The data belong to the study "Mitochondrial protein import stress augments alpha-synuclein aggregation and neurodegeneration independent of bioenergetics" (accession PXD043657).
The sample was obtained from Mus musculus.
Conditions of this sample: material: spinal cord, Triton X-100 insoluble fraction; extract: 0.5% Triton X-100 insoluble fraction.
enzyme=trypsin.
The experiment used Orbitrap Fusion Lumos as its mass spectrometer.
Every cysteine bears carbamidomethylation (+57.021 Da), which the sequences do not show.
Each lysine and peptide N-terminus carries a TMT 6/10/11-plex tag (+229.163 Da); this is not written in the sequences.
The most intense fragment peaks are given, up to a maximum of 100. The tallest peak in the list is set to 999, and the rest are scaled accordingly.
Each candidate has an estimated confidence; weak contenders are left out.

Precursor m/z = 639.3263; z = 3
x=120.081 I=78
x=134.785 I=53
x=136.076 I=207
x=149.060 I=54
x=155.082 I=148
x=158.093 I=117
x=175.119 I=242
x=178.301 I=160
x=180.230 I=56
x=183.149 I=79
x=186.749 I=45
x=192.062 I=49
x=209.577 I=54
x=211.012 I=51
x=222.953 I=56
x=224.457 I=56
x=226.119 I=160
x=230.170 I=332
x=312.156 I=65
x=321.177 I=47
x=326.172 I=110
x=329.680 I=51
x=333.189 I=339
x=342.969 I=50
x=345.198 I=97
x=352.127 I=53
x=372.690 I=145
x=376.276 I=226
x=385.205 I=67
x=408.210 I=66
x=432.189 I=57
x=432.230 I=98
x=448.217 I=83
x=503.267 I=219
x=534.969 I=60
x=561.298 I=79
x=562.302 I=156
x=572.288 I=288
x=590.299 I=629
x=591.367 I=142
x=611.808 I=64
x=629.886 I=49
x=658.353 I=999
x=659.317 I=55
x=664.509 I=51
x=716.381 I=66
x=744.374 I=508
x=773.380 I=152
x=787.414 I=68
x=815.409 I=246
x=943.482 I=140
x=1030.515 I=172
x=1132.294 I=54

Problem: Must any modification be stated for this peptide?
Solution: No, nothing to report.

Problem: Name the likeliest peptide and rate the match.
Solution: DSASPGAASGLDPLDSAR, 99%

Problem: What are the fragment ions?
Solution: 175.119 -> y1 +R, 333.189 -> y3 +SA, 448.217 -> y4 +D, 561.298 -> y5 +L, 658.353 -> y6 +P, 329.680 -> y6++, 773.380 -> y7 +D, 943.482 -> y9 +GL, 345.198 -> b1 +D, 432.230 -> b2 +S, 503.267 -> b3 +A, 590.299 -> b4 +S, 744.374 -> b6 +PG, 815.409 -> b7 +A, 158.093 -> y1-NH3, 572.288 -> b4-H2O, 562.302 -> a4, 716.381 -> a6, 787.414 -> a7, 155.082 -> internal-PG, 226.119 -> internal-PGA, 326.172 -> internal-LDP, 230.170 -> whole tag

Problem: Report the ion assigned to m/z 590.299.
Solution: The identity of the m/z 590.299 peak is b4: the first 4 residues (DSAS), charge 1+.

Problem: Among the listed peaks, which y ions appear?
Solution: y1, y3, y4, y5, y6, y7 and y9.

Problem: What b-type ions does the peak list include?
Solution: b1, b2, b3, b4, b6 and b7.

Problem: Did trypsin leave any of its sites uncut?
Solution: Count: 0.